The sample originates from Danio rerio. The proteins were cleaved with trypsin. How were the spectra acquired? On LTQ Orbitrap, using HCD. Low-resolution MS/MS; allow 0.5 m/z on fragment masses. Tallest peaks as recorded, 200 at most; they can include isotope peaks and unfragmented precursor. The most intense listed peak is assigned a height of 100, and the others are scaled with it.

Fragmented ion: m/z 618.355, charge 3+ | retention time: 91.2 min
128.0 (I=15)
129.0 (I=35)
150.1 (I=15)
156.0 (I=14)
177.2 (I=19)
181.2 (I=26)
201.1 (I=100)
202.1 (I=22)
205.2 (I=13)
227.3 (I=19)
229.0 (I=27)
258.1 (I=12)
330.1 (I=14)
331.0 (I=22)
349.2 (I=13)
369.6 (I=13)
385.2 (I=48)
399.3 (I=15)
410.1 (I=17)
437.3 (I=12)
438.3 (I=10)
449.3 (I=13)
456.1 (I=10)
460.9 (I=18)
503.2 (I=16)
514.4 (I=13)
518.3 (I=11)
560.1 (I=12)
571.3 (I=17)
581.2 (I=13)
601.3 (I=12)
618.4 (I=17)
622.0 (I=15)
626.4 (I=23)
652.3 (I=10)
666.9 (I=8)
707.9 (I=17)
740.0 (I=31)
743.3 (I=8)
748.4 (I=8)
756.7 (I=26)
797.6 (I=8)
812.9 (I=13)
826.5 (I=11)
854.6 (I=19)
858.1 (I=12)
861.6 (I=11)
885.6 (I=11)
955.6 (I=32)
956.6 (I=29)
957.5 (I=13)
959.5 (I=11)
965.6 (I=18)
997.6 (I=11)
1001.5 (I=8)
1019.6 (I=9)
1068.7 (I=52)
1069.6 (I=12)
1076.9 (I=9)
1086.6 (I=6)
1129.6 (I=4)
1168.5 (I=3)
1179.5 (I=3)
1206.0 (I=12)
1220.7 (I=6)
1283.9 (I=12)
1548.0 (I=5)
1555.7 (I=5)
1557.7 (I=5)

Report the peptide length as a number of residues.
Residues: 16.

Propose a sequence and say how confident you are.
* DILNNSQLTDLIKPIR 99%

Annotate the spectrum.
201.1 a2, 1068.7 y9, 385.2 y3, 955.6 y8, 229.0 b2, 756.7 y13^2, 626.4 y5, 854.6 y7, 812.9 y14^2, 1283.9 y11, 1069.6 y9 M+1, 1086.6 a10, 1548.0 b14-H2O

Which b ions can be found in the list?
b2.